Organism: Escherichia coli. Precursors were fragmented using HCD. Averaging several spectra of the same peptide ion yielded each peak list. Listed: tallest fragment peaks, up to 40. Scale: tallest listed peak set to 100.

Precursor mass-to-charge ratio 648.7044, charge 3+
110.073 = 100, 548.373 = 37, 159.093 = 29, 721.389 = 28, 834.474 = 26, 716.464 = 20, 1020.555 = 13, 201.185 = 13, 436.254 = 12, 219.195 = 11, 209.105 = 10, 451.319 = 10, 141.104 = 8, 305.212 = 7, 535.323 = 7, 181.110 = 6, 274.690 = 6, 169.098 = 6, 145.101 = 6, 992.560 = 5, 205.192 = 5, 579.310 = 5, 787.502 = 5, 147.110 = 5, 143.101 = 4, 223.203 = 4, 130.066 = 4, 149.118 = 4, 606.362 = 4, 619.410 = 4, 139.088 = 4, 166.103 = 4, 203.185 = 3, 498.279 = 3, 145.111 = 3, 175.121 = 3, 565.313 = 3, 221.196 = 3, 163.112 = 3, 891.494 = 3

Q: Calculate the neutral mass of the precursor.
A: 1943.091 Da, i.e. (m/z − 1.00728) × 3.

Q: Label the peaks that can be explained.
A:
| m/z | ion |
|---|---|
| 451.319 | y1 |
| 548.373 | y2 |
| 274.690 | y2^2 |
| 619.410 | y3 |
| 716.464 | y4 |
| 787.502 | y5 |
| 436.254 | b1 |
| 535.323 | b2 |
| 606.362 | b3 |
| 721.389 | b4 |
| 834.474 | b5 |
| 1020.555 | b6 |
| 579.310 | b7^2 |
| 992.560 | a6 |
| 141.104 | int AP-CO |
| 169.098 | int AP |
| 181.110 | int HA-CO |
| 209.105 | int HA |
| 110.073 | immonium H |
| 159.093 | immonium W |
| 305.212 | cleaved tag |

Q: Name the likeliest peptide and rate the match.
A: [iTRAQ8plex]-MVADLWHAPAPK[iTRAQ8plex]
P(correct): 0.99

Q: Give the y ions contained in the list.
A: y1, y2, y3, y4 and y5.

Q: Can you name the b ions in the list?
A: b1, b2, b3, b4, b5, b6 and b7.